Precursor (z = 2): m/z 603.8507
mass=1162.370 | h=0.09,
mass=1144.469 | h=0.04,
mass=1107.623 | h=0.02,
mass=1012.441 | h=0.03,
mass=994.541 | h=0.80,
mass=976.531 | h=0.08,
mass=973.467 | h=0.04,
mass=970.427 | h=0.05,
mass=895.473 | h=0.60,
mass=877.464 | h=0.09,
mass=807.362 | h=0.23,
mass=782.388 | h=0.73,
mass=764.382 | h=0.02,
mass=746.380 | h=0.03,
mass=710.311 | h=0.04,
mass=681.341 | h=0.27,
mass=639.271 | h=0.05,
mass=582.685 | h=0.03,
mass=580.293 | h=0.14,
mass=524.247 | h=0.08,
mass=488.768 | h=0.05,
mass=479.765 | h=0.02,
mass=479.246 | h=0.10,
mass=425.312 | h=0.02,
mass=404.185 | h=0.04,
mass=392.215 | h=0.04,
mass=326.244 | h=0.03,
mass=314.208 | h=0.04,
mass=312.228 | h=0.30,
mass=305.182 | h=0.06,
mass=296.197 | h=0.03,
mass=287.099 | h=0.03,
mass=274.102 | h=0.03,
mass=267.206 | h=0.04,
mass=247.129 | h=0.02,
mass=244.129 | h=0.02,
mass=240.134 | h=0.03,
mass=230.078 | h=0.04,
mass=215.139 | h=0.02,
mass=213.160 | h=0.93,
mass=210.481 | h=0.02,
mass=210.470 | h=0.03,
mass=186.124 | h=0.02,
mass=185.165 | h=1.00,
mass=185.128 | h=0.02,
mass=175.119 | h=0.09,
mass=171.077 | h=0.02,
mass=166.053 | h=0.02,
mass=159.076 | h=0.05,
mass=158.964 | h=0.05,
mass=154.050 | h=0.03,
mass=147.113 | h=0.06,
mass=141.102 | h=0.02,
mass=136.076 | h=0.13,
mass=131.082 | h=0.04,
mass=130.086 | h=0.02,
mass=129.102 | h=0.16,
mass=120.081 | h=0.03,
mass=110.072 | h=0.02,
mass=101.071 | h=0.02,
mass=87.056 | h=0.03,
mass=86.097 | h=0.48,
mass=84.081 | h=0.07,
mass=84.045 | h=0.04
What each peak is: 84.081 -> immonium K-NH3 | 86.097 -> immonium L/I | 129.102 -> y1-H2O | 130.086 -> y1-NH3 | 131.082 -> internal SA-CO | 147.113 -> y1 | 159.076 -> internal SA | 185.165 -> a2 | 213.160 -> b2 | 215.139 -> internal LT | 296.197 -> internal VLT-H2O | 305.182 -> y3 | 312.228 -> b3 | 314.208 -> internal VLT | 326.244 -> internal IVL | 392.215 -> y4 | 425.312 -> b4 | 479.246 -> y5 | 488.768 -> y10-H2O(2+) | 580.293 -> y6 | 681.341 -> y7 | 764.382 -> y8-H2O | 782.388 -> y8 | 877.464 -> y9-H2O | 895.473 -> y9 | 976.531 -> y10-H2O | 994.541 -> y10 | 1107.623 -> y11
Proposed sequence: VIVLTTTSSSAK - 99%
Modifications: none
Chemical formula: C52H95N13O19
Calculated monoisotopic mass: 1205.6867 Da
Precursor mass error: +0.1 ppm
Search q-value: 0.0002
Species: Nitrososphaera viennensis
Order not shown by the fragments: S10-A11

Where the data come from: The sample material stems from Nitrososphaera viennensis EN76. Recorded for this sample: strain: EN76; material: membrane fraction; medium: freshwater medium with ammonium chloride and pyruvate; setting: continuous bioreactor culture; extract: n-dodecyl-beta-D-maltoside solubilised membrane proteins, gel bands. Digestion was done with trypsin. MS used: Q Exactive HF. Note that fragments of known charge are reported as if singly charged.